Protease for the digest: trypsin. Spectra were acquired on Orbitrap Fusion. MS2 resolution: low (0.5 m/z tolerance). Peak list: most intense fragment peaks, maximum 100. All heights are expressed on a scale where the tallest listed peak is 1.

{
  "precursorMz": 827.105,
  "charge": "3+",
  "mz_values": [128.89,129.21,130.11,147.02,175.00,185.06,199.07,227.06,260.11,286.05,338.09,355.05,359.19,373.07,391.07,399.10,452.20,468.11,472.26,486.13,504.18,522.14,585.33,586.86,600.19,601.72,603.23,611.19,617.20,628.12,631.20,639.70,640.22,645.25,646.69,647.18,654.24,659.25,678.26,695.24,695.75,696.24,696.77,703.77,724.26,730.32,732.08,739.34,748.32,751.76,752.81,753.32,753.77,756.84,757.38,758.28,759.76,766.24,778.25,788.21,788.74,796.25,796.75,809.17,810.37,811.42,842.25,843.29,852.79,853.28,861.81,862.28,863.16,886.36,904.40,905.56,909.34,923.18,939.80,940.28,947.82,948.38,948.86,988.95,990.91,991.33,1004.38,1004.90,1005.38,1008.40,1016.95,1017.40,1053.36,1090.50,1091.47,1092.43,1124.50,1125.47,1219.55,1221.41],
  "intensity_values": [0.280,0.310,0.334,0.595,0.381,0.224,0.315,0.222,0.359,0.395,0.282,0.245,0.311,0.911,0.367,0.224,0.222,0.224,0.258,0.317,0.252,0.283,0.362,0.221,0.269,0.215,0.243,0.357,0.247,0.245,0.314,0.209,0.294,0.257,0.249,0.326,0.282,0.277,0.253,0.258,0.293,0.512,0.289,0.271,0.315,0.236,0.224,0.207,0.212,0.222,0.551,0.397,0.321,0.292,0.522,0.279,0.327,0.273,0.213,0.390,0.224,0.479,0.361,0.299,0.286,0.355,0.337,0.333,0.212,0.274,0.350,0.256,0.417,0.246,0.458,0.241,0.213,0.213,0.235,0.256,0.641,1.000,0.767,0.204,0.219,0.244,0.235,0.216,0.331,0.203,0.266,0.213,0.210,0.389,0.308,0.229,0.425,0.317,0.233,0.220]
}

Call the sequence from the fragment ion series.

Precursor neutral mass is 2478.293 Da (m/z 827.105, charge state 3+).

y ions in order from the C-terminus, measured from water plus a proton (19.018):
y1 147.02: +128.00 = K/Q
y2 260.11: +113.09 = L/I
y3 359.19: +99.08 = V
y4 472.26: +113.07 = L/I
y5 585.33: +113.07 = L/I
y7 757.38: +172.05 = a gap that may be A + T, or D + G (this step gives no order)
y8 904.40: +147.02 = F
y9 1090.50: +186.10 = W
MH+ minus the last y ion: 1388.80 = an unread stretch

Starting from a proton (1.007), the b series reads from the N-terminus:
b2 175.00: +173.99 = maybe S + S
b4 391.07: +216.07 = a gap that may be D + T, or E + S (this step gives no order)
b5 504.18: +113.11 = L/I
b6 603.23: +99.05 = V
b8 811.42: +208.19 = a gap that may be A + H (this step gives no order)
b9 940.28: +128.86 = E
b10 1053.36: +113.08 = L/I
b11 1124.50: +71.14 = A

The complement of y 1090.50 lies 265.31 from b 1124.50: a gap that may be H + K/Q (this step gives no order)

What the steps support is (173.99 Da)(216.07 Da)LV(208.19 Da)ELA(265.31 Da)WF(172.05 Da)LLVL(K/Q); they leave the rest open. L = Leu or Ile.

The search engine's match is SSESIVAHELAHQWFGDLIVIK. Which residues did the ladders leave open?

173.99 = SS (calculated 174.064)
216.07 = ES (calculated 216.075)
208.19 = AH (calculated 208.096)
265.31 = HQ (calculated 265.117)
172.05 = GD (calculated 172.048)
Calculated mass 2478.291 Da; observed 2478.293 Da.

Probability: 99%
Marked peaks: 147.02 = y1, 260.11 = y2, 359.19 = y3, 472.26 = y4, 585.33 = y5, 757.38 = y7, 904.40 = y8, 1090.50 = y9, 678.26 = y11^2, 988.95 = y17^2, 175.00 = b2, 391.07 = b4, 504.18 = b5, 603.23 = b6, 811.42 = b8, 940.28 = b9, 1053.36 = b10, 1124.50 = b11, 631.20 = b12^2, 695.75 = b13^2, 788.21 = b14^2, 861.81 = b15^2, 948.38 = b17^2, 1004.38 = b18^2, 286.05 = b3-H2O, 373.07 = b4-H2O, 486.13 = b5-H2O, 852.79 = b15-H2O^2, 758.28 = y7 iso1, 905.56 = y8 iso1, 1091.47 = y9 iso1, 1125.47 = b11 iso1